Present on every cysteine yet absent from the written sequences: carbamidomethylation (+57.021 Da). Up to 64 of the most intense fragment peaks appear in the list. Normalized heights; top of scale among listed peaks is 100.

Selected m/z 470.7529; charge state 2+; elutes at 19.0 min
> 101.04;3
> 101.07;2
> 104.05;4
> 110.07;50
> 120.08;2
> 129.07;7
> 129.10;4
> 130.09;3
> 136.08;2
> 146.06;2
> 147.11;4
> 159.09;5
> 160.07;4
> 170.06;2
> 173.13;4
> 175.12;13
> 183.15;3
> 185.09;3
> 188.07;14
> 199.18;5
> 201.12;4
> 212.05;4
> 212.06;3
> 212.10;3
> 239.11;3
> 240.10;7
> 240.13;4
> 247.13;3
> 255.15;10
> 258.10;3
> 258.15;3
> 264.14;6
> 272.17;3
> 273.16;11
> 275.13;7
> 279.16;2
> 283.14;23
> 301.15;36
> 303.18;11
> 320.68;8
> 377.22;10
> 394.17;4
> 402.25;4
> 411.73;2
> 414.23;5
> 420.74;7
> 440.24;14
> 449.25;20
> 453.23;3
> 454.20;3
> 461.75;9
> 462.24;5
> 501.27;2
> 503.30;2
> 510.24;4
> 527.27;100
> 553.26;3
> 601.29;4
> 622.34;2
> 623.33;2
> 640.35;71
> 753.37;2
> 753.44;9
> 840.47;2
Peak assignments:
ion	m/z
y1+ +R	175.12
y2+ +Q	303.18
y3+ +H	440.24
y4+ +S	527.27
y4++	264.14
y5+ +I	640.35
y5++	320.68
y6+ +L	753.44
y6++	377.22
y7+ +S	840.47
y7++	420.74
b1+ +(+43.01)-G	101.04
b2+ +S	188.07
b3+ +L	301.15
b4+ +I	414.23
b5+ +S	501.27
y4-NH3+	510.24
y5-H2O+	622.34
y5-NH3+	623.33
y7-H2O++	411.73
b2-H2O+	170.06
b3-H2O+	283.14
a2+	160.07
a3+	273.16
precursor-H2O++	461.75
precursor-NH3++	462.24
int(SL-CO)	173.13
int(SL)	201.12
imm Q	101.07
imm H	110.07
Best candidate: (+43.01)-GSLISHQR
How sure: 0.99
PTMs: carbamylation on the N-terminus | Theoretical neutral mass: 939.4886 Da | Intensity explained: 75% | Bond coverage: 7 of 7 | Taxon: Homo sapiens | Residues the ladder does not order: none

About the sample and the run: Organism of origin: Homo sapiens. Recorded for this sample: strain: U2OS; material: cells; method: Q Exactive HF; fraction: F4. Digestion enzyme: trypsin. Fragmentation was carried out by HCD.